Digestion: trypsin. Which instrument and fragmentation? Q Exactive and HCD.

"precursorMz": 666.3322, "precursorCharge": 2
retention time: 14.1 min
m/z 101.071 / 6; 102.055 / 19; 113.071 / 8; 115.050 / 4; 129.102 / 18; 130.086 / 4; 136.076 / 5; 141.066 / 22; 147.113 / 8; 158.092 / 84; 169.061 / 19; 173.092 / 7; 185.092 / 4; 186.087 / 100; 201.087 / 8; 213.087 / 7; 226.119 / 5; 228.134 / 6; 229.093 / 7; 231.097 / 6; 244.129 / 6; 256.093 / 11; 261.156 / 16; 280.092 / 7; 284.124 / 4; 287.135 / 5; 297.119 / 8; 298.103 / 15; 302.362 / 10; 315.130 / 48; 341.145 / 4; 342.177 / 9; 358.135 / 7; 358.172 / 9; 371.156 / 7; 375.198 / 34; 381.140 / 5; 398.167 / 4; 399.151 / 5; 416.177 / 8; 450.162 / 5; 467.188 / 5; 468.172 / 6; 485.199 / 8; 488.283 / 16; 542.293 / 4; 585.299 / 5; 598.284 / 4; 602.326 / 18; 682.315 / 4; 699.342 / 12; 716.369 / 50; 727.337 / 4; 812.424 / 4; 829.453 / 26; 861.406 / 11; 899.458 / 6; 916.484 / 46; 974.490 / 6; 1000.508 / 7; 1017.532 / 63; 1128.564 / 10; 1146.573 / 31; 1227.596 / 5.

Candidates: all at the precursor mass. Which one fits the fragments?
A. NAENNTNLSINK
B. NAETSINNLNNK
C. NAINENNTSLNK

NAETSINNLNNK, candidate B.

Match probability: 0.99
Peak assignments: 147.113: y1, 261.156: y2, 375.198: y3, 488.283: y4, 602.326: y5, 716.369: y6, 829.453: y7, 916.484: y8, 1017.532: y9, 1146.573: y10, 186.087: b2, 315.130: b3, 416.177: b4, 129.102: y1-H2O, 130.086: y1-NH3, 244.129: y2-NH3, 358.172: y3-NH3, 585.299: y5-NH3, 699.342: y6-NH3, 812.424: y7-NH3, 899.458: y8-NH3, 1000.508: y9-NH3, 1128.564: y10-H2O, 169.061: b2-NH3, 297.119: b3-H2O, 298.103: b3-NH3, 398.167: b4-H2O, 399.151: b4-NH3, 485.199: b5-H2O, 598.284: b6-H2O, 158.092: a2, 287.135: a3, 173.092: internal AE-CO, 201.087: internal AE, 213.087: internal ET-H2O, 228.134: internal IN, 229.093: internal NN, 231.097: internal ET, 342.177: internal INN, 102.055: imm. E